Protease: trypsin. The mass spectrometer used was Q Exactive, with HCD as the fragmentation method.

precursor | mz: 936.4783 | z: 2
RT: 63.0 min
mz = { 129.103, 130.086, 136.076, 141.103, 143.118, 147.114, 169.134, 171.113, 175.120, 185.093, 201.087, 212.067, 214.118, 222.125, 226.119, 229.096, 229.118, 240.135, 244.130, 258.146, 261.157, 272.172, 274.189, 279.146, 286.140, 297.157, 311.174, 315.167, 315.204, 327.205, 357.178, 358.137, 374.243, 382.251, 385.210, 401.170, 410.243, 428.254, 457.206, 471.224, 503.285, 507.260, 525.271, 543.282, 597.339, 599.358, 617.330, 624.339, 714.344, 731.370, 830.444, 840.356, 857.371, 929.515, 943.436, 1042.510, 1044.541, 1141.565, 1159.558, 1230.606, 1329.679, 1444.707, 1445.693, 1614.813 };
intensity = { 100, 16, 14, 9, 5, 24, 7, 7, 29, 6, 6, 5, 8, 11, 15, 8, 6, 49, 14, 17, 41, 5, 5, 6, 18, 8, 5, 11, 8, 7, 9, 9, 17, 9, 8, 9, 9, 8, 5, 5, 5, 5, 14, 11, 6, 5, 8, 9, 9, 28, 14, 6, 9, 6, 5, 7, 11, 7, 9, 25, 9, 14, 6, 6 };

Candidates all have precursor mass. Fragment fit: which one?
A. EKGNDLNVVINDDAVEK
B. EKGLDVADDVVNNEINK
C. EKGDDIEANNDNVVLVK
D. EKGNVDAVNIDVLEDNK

(B)

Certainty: 0.99
Explained peaks:
m/z 129.10: y1-H2O
m/z 130.09: y1-NH3
m/z 143.12: int GL-CO
m/z 147.11: y1
m/z 171.11: int GL
m/z 229.10: int NN
m/z 229.12: int LD
m/z 240.14: b2-H2O
m/z 244.13: y2-NH3
m/z 258.15: b2
m/z 261.16: y2
m/z 286.14: int GLD
m/z 297.16: b3-H2O
m/z 315.17: b3
m/z 357.18: int NEI
m/z 358.14: int NNE
m/z 374.24: y3
m/z 385.21: int GLDV
m/z 401.17: int DVAD
m/z 410.24: b4-H2O
m/z 428.25: b4
m/z 457.21: int VNNE
m/z 471.22: int NNEI
m/z 503.29: y4
m/z 525.27: b5-H2O
m/z 543.28: b5
m/z 617.33: y5
m/z 624.34: b6-H2O
m/z 714.34: y6-NH3
m/z 731.37: y6
m/z 830.44: y7
m/z 929.52: y8
m/z 943.44: b9
m/z 1042.51: b10
m/z 1044.54: y9
m/z 1141.57: b11
m/z 1159.56: y10
m/z 1230.61: y11
m/z 1329.68: y12
m/z 1444.71: y13
m/z 1614.81: y15